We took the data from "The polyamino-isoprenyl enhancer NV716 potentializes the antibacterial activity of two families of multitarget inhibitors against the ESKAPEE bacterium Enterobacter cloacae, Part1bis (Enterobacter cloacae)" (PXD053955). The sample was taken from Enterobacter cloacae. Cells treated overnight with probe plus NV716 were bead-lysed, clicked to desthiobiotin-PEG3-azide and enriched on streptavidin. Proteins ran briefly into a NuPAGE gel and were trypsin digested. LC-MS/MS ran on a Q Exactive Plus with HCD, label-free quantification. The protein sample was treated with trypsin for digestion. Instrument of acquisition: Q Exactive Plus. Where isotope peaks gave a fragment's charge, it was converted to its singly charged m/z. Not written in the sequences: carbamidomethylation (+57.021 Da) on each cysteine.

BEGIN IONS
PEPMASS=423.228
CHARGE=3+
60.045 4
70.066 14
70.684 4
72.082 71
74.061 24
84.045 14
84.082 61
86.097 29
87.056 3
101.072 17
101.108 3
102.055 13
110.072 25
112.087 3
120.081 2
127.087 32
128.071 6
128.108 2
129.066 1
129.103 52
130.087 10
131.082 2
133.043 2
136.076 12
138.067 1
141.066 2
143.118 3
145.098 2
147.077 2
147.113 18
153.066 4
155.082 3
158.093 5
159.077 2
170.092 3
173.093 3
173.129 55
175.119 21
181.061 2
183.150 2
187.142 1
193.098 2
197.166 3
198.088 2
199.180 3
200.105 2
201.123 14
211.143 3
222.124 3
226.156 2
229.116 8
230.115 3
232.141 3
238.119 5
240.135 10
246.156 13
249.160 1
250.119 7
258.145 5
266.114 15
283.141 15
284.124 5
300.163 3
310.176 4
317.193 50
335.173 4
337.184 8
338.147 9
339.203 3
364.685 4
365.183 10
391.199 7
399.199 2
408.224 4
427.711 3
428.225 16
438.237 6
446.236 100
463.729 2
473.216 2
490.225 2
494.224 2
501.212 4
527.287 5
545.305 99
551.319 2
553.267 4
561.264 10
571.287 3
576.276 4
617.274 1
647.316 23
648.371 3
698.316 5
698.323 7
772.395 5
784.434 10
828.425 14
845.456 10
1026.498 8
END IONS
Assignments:
72.082  immonium V
74.061  immonium T
84.045  immonium E-H2O
84.082  immonium K-NH3
86.097  immonium L/I
101.108  a1
102.055  immonium E
110.072  immonium H
112.087  immonium R-NH3
158.093  y1-NH3
175.119  y1
232.141  y2
399.199  y7 2+
427.711  y8 2+
490.225  y4
561.264  y5
698.323  y6
1026.498  y10
Leading candidate: KITAGVHAEEGR (prob. 0.85)
Calculated monoisotopic mass: 1266.6680 Da; Intensity explained: 27%; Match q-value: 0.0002; Observed mass: 1266.662 Da; Residues the ladder does not order: K1-I2, T3-A4